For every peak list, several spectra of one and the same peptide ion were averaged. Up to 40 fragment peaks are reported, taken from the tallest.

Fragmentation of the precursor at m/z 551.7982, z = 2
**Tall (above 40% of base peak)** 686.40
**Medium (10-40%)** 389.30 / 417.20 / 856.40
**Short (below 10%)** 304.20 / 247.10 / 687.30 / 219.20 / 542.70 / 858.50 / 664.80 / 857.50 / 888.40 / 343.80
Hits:
1. FVGIPVEEGR: 90%
Backbone bonds with an ion: 3 of 9 | Protein match: Dihydrofolate reductase (dfr1, P36591) | Residues the ladder does not order: F1-V2, P5-R10
Labelled peaks:
- 686.40: y6
- 389.30: a4
- 417.20: b4
- 856.40: y8
- 304.20: b3
- 247.10: b2
- 687.30: y6 iso1
- 219.20: a2
- 542.70: parent-18(2+)
- 857.50: y8 iso1

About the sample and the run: Sample species: Schizosaccharomyces pombe. For these spectra the fragmentation method was CID. MS2 resolution: low (0.5 m/z tolerance).